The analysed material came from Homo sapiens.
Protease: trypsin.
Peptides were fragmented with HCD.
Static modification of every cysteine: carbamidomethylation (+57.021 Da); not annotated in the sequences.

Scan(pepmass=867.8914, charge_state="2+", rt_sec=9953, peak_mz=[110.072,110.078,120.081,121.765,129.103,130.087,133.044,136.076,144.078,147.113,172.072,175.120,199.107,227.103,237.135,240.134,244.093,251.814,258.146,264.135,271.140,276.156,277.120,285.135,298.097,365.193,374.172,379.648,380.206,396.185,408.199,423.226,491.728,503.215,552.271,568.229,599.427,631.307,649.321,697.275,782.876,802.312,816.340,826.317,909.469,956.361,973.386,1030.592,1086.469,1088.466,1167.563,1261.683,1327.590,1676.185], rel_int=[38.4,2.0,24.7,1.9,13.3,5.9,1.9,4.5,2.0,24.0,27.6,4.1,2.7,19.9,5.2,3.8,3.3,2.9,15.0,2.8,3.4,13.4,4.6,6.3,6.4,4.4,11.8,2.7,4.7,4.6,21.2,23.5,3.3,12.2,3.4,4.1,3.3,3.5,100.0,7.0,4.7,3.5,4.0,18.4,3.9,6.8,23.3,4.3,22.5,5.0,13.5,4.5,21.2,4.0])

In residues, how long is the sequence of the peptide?
13 residues.

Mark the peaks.
  147.113 y_1
  276.156 y_2
  423.226 y_3
  552.271 y_4
  649.321 y_5
  909.469 y_7
  1167.563 y_9
  1327.590 y_10
  172.072 b_1
  271.140 b_2
  408.199 b_3
  568.229 b_4
  697.275 b_5
  826.317 b_6
  973.386 b_7
  1086.469 b_8
  129.103 y_1-H2O
  130.087 y_1-NH3
  258.146 y_2-H2O
  631.307 y_5-H2O
  956.361 b_7-NH3
  144.078 a_1
  380.206 a_3
  199.107 int. PE-CO
  227.103 int. PE
  237.135 int. VH
  277.120 int. EF
  298.097 int. HC
  374.172 int. PEF
  503.215 int. PEFE
  110.072 imm(H)
  120.081 imm(F)
  133.044 imm(C(cam))

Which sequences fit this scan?
1. (carb)-QVHCEEFIPEFEK (secure, 99%)